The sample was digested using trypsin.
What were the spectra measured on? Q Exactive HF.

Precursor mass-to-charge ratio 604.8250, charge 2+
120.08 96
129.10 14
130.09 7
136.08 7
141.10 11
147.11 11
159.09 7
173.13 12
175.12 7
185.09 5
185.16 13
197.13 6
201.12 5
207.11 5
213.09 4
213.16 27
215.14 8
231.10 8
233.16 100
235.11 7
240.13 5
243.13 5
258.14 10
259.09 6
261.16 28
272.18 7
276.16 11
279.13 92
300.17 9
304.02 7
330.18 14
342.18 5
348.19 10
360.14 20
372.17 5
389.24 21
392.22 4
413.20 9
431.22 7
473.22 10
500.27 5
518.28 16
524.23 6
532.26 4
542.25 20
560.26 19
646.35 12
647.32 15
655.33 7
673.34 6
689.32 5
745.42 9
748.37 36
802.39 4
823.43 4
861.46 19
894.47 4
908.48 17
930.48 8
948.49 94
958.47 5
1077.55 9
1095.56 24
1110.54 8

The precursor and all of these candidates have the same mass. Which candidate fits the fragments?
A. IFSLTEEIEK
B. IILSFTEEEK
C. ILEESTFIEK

Option A, IFSLTEEIEK. The number of matched b and y ions is 11 for A, 3 for B and 5 for C.

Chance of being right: 0.99
Peak assignments: imm F (120.08), y_1-H2O (129.10), y_1-NH3 (130.09), y_1 (147.11), internal SL-CO (173.13), internal LT-H2O (197.13), internal SL (201.12), internal FS-CO (207.11), internal TE-H2O (213.09), internal LT (215.14), internal TE (231.10), a_2 (233.16), internal FS (235.11), internal EI (243.13), y_2-H2O (258.14), internal EE (259.09), b_2 (261.16), y_2 (276.16), b_3-H2O (330.18), b_3 (348.19), internal TEE (360.14), y_3 (389.24), internal SLTE (431.22), y_4-H2O (500.27), y_4 (518.28), y_5 (647.32), y_6 (748.37), b_7-H2O (802.39), y_7 (861.46), y_8-H2O (930.48), y_8 (948.49), y_9-H2O (1077.55), y_9 (1095.56)